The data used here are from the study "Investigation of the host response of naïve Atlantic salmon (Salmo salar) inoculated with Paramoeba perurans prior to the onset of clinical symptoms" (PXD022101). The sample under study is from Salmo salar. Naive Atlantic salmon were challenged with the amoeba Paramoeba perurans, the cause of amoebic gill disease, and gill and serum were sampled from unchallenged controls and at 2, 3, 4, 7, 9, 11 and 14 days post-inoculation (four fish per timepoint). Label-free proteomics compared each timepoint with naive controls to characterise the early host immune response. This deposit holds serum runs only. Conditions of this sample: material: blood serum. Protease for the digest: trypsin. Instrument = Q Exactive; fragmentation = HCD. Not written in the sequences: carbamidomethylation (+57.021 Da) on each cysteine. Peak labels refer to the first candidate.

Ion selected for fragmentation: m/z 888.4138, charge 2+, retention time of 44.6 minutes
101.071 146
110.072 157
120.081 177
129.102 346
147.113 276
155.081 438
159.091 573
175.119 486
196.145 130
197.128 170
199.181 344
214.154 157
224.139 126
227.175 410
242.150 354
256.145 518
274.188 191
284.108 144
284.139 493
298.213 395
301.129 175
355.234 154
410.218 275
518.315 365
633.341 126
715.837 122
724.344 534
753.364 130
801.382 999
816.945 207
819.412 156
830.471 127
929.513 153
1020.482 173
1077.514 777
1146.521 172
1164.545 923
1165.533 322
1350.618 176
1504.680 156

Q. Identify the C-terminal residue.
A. Arginine [R].

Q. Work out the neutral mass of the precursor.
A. 1774.813 Da; that is (m/z − 1.00728) times 2.

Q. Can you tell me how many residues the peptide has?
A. 16 residues in total.

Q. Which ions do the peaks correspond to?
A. PG internal (155.081) | immonium W (159.091) | y_1 (175.119) | PW-CO internal (256.145) | y_2 (274.188) | PW internal (284.139) | NW internal (301.129) | y_4 (518.315) | y_5 (633.341) | y_12-NH3^2 (715.837) | y_12^2 (724.344) | y_14^2 (801.382) | y_6 (819.412) | y_8 (1020.482) | y_9 (1077.514) | y_10-H2O (1146.521) | y_10 (1164.545) | y_11 (1350.618) | y_13 (1504.680)

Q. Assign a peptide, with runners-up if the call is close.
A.
1. SSPGPWSGSNWDMIVR (99%)

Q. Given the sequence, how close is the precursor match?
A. The deviation from the calculated m/z of 888.4121 is +1.9 ppm.

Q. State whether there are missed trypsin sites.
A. None present.